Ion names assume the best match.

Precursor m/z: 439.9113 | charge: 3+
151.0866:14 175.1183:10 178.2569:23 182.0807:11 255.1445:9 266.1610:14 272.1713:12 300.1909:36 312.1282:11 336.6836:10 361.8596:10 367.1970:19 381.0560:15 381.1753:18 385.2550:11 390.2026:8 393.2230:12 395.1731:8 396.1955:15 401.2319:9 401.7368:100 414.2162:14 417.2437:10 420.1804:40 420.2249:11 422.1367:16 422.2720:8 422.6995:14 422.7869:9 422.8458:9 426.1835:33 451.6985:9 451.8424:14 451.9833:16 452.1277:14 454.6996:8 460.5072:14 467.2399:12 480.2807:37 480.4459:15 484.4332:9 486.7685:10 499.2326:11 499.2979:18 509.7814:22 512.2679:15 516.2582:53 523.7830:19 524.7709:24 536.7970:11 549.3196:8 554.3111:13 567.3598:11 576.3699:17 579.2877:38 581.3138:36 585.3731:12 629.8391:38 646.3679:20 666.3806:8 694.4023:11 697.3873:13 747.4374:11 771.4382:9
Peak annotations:
175.1183 y1
272.1713 y2
385.2550 y3
499.2979 y4
646.3679 y5
401.7368 y6(2+)
524.7709 y8(2+)
581.3138 y9(2+)
401.2319 b3
516.2582 b4
336.6836 b5(2+)
467.2399 b7(2+)
523.7830 b8(2+)
255.1445 y2-NH3
393.2230 y6-NH3(2+)
499.2326 b4-NH3
Leading candidate: RIMDRFNLPR
Confidence: high
Modified residues: none
Chemical formula: C57H96N20O14S
Intensity explained: 33%
Protein match: ATP-dependent RNA helicase DHX15 (DHX15, O43143)
Position in protein: 666-675
Precursor neutral mass: 1316.712 Da
Order taken from the database: none

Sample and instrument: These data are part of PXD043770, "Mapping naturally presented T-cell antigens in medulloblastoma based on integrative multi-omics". The sample is from Homo sapiens. The sample: material: brain tumor tissue; clinical group: medulloblastoma; extract: HLA class I immunoprecipitation (W6/32). No protease digestion was performed before the peptides were measured. MS/MS on Orbitrap Fusion Lumos, fragmentation by CID.